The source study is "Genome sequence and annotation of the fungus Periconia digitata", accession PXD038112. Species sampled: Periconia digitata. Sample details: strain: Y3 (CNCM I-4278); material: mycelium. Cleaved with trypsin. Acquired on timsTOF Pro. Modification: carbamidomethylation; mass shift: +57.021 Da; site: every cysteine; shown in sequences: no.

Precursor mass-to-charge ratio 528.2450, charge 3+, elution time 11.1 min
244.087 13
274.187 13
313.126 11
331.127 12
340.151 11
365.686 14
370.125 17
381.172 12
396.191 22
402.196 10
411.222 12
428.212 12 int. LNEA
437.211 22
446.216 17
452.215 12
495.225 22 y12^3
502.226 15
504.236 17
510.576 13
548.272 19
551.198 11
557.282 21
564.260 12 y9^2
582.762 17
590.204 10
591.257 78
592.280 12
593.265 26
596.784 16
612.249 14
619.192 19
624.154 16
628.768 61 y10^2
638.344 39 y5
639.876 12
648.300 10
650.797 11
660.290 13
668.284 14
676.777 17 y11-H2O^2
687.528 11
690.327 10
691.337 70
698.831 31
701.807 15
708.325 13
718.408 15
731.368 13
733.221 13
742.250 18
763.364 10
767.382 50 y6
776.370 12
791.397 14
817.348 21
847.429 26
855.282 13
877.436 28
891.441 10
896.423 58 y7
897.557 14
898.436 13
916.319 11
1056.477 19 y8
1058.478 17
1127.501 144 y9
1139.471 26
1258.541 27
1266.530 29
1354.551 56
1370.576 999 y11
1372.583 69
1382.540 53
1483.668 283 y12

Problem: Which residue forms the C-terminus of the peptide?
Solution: K, that is, lysine.

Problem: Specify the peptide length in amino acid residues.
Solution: 13 amino acid residues.

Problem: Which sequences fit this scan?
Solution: VLNEACEEEAYKK
Confidence: 0.99
Runners-up: none found